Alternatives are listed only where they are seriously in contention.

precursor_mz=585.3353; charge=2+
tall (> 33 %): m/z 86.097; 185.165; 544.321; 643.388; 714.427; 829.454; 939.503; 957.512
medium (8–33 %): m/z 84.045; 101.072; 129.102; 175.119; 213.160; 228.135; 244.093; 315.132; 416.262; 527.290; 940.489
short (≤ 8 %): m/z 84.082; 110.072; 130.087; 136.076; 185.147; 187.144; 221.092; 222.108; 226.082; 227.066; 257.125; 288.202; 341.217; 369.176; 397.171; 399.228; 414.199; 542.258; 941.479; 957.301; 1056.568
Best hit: LVQDAVQQIR
Confidence: 99%
Precursor error: -0.3 ppm
Bonds covered: 8 of 9
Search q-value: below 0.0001
Organism: Verticillium dahliae
Precursor neutral mass: 1168.656 Da
Residues the ladder does not order: L1-V2
Ions assigned: immonium Q-NH3 (84.045), immonium L/I (86.097), immonium Q (101.072), y1 (175.119), a2 (185.165), b2 (213.160), int VQ (228.135), int QD (244.093), int QQ (257.125), y2 (288.202), int QDA (315.132), b3 (341.217), int VQDA (414.199), y3 (416.262), y4 (544.321), y5 (643.388), y6 (714.427), y7 (829.454), y8-H2O (939.503), y8-NH3 (940.489), y8 (957.512)

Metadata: Origin (species): Verticillium dahliae JR2. Proteolysis: trypsin. Mass spectrometer used: Q Exactive HF. These are deconvoluted peaks, so an ion of higher charge, the precursor included, can appear at its 1+ m/z.